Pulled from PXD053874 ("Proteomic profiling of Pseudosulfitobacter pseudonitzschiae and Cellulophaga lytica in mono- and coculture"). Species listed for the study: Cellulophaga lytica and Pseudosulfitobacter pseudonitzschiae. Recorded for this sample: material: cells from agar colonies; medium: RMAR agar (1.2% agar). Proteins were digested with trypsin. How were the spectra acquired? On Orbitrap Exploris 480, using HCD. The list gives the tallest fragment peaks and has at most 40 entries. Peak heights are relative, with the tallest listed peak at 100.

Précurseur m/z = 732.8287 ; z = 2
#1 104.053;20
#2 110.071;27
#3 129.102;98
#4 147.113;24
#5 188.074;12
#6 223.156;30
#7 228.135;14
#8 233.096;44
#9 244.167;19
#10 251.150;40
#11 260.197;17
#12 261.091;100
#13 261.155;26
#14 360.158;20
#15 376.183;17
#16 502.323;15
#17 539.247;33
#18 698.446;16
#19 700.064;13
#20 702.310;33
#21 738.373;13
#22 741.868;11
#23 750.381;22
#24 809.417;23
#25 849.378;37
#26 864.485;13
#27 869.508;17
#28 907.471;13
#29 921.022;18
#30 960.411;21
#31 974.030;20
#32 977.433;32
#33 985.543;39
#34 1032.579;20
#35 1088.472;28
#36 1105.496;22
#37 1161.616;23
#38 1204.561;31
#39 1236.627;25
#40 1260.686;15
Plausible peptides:
1. MEVQQFYYDNK	very strong, 99%
Modifications: none
Calculated mass: 1463.6391 Da
Precursor error: +2.5 ppm
Backbone bonds with an ion: 9 of 10
Source protein: cytochrome-c oxidase (Celly_2050, F0RE97)
Position in protein: 1-11
Observed mass: 1463.643 Da
Assignments:
147.113 y1
261.155 y2
376.183 y3
539.247 y4
702.310 y5
849.378 y6
977.433 y7
1105.496 y8
1204.561 y9
261.091 b2
360.158 b3
129.102 y1-H2O
960.411 y7-NH3
1088.472 y8-NH3
233.096 a2
228.135 internal VQ
104.053 imm M
Looks chimeric with: HLTSIGEAKVEYGNPVIEIK/3 at m/z 733.07, with b2 251.150, y2 260.197, y4 502.323, y6 698.446, b7 738.373, b8 809.417, y8 869.508, y9 1032.579, y10 1161.616, y11 1260.686